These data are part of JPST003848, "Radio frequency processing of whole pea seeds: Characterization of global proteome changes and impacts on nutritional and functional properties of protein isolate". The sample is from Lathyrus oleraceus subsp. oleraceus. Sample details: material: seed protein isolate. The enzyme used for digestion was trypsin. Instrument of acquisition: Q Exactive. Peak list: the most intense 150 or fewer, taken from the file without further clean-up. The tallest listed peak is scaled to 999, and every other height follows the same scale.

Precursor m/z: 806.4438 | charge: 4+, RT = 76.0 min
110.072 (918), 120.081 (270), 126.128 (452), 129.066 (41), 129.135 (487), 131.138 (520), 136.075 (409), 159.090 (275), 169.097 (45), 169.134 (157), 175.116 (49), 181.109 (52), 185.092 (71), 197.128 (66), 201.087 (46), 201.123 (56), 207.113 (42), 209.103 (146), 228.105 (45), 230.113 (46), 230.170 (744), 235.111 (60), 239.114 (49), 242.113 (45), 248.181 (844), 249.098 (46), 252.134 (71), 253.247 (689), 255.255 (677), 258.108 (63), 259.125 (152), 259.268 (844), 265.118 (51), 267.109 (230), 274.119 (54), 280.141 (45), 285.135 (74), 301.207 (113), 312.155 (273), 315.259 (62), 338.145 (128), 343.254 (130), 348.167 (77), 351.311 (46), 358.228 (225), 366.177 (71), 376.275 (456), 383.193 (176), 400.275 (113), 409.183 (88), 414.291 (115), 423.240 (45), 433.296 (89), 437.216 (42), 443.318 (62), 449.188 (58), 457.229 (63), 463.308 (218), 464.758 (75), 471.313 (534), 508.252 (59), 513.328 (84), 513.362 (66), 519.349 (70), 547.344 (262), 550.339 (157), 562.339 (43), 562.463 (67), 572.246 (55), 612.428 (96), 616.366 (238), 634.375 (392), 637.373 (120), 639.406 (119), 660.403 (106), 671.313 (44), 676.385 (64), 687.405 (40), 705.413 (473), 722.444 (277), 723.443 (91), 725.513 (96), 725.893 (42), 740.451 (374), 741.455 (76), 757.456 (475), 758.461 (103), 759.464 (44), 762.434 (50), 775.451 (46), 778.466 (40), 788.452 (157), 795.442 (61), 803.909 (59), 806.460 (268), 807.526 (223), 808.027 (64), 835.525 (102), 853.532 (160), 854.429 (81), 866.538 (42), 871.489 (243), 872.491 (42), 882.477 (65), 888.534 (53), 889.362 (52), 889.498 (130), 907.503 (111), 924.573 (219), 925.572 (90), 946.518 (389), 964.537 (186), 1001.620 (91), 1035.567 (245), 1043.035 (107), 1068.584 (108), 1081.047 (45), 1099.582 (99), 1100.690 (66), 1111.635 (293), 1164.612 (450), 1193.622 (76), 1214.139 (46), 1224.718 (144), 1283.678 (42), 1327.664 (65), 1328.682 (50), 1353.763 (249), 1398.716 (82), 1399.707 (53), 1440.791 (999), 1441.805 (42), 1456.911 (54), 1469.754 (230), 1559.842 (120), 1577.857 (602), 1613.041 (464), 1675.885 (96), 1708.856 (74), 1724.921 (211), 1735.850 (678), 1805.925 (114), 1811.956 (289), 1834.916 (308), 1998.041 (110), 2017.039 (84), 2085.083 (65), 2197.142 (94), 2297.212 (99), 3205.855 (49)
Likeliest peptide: (+229.16)-QIPATLAPVDALETYTQISSHPFHK(+229.16) (0.90)
Chemical formula: C142[13C]8H234N34[15N]2O42
Monoisotopic mass: 3221.7490 Da
Precursor error: -0.9 ppm
Explained intensity: 31%
Bonds covered: 10 of 24
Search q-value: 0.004
Protein: Pre-mRNA-processing factor 19 (KIW84_063428, A0A9D4W9T5)
Organism: Pisum sativum
Observed mass: 3221.746 Da
Order not fixed by the main ion series: P3-A4, P8-I18, S19-H21, F23-H24
Assigned peaks:
m/z 110.072: imm H
m/z 230.170: cleaved tag
m/z 471.313: b2
m/z 131.138: reporter ion
m/z 129.135: reporter ion
m/z 757.456: y4
m/z 376.275: y1
m/z 126.128: reporter ion
m/z 136.075: imm Y
m/z 740.451: b5
m/z 722.444: b5-H2O
m/z 312.155: int(PVD)
m/z 120.081: imm F
m/z 358.228: b1
m/z 924.573: b7
m/z 383.193: int(APVD)
m/z 853.532: b6
m/z 639.406: b4
m/z 1068.584: y7
m/z 1043.035: y16-H2O^2+
m/z 660.403: y3
m/z 758.461: y4 13C
m/z 835.525: b6-H2O
m/z 723.443: b5-H2O 13C
m/z 925.572: b7 13C
m/z 409.183: int(SSHP)
m/z 741.455: b5 13C
m/z 443.318: a2
m/z 759.464: y4 13C2
m/z 1283.678: y21-H2O^2+